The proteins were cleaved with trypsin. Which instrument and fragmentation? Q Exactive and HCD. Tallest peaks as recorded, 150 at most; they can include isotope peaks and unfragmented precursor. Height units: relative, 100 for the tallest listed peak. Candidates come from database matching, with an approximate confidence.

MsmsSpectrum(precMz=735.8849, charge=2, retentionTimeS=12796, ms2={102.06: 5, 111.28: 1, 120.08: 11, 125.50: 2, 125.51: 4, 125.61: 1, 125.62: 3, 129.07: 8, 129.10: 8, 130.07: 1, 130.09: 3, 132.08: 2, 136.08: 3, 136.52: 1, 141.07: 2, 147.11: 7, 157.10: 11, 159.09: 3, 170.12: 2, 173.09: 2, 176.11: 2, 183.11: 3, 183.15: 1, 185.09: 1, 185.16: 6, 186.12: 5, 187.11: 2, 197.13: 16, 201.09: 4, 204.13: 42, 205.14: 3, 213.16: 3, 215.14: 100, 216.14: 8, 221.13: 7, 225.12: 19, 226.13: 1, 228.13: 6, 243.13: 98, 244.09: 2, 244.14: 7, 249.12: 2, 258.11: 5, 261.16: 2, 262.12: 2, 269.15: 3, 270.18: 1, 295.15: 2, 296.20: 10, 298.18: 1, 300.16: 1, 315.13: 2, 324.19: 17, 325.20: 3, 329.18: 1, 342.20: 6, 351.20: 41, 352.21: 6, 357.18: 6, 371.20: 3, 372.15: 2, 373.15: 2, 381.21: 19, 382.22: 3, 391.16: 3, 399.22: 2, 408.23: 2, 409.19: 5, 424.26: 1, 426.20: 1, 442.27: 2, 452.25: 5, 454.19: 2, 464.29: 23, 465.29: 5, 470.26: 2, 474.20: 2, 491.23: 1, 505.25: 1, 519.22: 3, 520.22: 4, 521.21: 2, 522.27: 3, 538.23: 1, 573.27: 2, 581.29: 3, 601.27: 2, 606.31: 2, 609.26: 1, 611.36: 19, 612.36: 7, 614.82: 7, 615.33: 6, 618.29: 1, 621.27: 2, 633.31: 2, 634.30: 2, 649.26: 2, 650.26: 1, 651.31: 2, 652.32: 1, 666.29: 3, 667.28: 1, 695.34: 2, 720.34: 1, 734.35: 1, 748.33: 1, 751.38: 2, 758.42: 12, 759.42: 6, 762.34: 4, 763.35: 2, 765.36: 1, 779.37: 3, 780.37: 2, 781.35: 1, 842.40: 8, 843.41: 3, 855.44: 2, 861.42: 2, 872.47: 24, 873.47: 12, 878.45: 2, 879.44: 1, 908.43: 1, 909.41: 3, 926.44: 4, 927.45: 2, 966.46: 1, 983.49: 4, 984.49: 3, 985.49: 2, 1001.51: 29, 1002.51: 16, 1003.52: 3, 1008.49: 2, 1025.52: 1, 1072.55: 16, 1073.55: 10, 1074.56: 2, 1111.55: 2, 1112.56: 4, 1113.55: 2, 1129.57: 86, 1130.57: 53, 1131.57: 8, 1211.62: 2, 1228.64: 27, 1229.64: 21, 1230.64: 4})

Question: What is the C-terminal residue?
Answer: The residue is lysine (K).

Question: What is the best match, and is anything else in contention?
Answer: ELVGAENFFLFGK
Match confidence: secure

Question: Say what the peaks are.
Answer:
215.14,a2+
243.13,b2+
1129.57,y10+
1130.57,y10+ isotope
204.13,y2+
351.20,y3+
1001.51,y8+
1228.64,y11+
872.47,y7+
464.29,y4+
1229.64,y11+ isotope
381.21,b4-H2O+
611.36,y5+
225.12,b2-H2O+
324.19,b3-H2O+
1002.51,y8+ isotope
1072.55,y9+
758.42,y6+
873.47,y7+ isotope
120.08,immonium F
157.10,internal VG
1073.55,y9+ isotope
129.07,internal GA
129.10,y1-H2O+
842.40,b8-H2O+
216.14,a2+ isotope
1131.57,y10+ 2nd isotope
244.14,b2+ isotope
147.11,y1+
614.82,y11++
612.36,y5+ isotope
228.13,internal VGA
615.33,y11++ isotope
357.18,internal VGAE
185.16,internal LV-CO
759.42,y6+ isotope
352.21,y3+ isotope
342.20,b3+
186.12,y2-H2O+
465.29,y4+ isotope
452.25,b5-H2O+
102.06,a1+
258.11,internal GAE
409.19,internal NFF
983.49,y8-H2O+
201.09,internal AE
1230.64,y11+ 2nd isotope
843.41,b8-H2O+ isotope
382.22,b4-H2O+ isotope
130.09,y1-NH3+
325.20,b3-H2O+ isotope
984.49,y8-H2O+ isotope
1003.52,y8+ 2nd isotope
522.27,internal NFFL
391.16,internal ENF
205.14,y2+ isotope
213.16,internal LV
581.29,b6-H2O+
372.15,internal GAEN
442.27,a5+
1074.56,y9+ 2nd isotope
470.26,b5+
408.23,internal FFL
262.12,internal NF
1111.55,y10-H2O+
606.31,y11-NH3++
695.34,b7-H2O+
399.22,b4+
261.16,internal FL
1211.62,y11-NH3+
295.15,internal FF
244.09,internal EN
985.49,y8-H2O+ 2nd isotope
173.09,internal AE-CO
855.44,y7-NH3+
373.15,internal ENF-H2O
187.11,y2-NH3+
315.13,internal AEN
226.13,b2-H2O+ isotope
538.23,internal ENFF
270.18,internal LVG

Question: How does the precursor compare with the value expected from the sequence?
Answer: Taking 735.8850 as the calculated m/z, the error equals -0.1 ppm.

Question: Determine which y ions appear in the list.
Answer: y1, y2, y3, y4, y5, y6, y7, y8, y9, y10 and y11.

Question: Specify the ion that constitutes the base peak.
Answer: mz=215.14; ion=a2+; description=the first 2 residues (EL), charge 1+, minus CO